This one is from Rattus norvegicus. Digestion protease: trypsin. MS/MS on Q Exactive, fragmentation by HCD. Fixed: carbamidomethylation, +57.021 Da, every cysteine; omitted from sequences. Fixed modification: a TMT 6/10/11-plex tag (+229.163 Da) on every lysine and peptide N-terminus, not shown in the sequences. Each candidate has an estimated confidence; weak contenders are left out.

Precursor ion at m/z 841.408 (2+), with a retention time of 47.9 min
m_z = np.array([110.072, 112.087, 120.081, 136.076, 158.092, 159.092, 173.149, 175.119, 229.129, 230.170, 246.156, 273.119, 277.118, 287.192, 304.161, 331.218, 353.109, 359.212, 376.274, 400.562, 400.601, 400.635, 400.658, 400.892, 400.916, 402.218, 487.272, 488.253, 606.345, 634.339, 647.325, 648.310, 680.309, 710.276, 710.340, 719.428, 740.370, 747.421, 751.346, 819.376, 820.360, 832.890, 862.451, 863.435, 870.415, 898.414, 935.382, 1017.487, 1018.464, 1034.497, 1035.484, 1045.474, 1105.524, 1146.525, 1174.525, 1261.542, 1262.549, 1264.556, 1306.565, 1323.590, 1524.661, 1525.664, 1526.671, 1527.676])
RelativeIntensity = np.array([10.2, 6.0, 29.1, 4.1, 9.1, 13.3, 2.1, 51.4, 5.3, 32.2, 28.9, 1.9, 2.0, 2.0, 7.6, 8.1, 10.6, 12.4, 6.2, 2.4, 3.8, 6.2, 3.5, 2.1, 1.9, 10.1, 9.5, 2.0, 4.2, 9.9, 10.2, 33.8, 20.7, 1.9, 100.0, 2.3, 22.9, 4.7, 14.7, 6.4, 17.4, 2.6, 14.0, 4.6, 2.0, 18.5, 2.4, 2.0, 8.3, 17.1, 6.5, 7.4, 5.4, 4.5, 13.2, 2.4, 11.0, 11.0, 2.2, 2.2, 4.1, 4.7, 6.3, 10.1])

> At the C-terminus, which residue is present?
Arginine, i.e. R.

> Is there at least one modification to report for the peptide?
Yes, record deamidation on N11.

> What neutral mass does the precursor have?
That works out to 1680.801 Da: (m/z − 1.00728) × 2.

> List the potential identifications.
{"EQFLDGDAWTN(deam)R": "very high"}

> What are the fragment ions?
112.087 imm(R-NH3) | 120.081 imm(F) | 158.092 y1-NH3 | 159.092 imm(W) | 175.119 y1 | 230.170 intact tag | 273.119 y2-NH3 | 331.218 a1 | 359.212 b1 | 487.272 b2 | 606.345 a3 | 634.339 b3 | 648.310 y5 | 719.428 a4 | 747.421 b4 | 820.360 y7 | 832.890 precursor-NH3^2 | 862.451 b5 | 935.382 y8 | 1034.497 b7 | 1105.524 b8 | 1306.565 y11-NH3 | 1323.590 y11

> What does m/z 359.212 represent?
The peak at m/z 359.212 is b1: the first residue (E), charge 1+.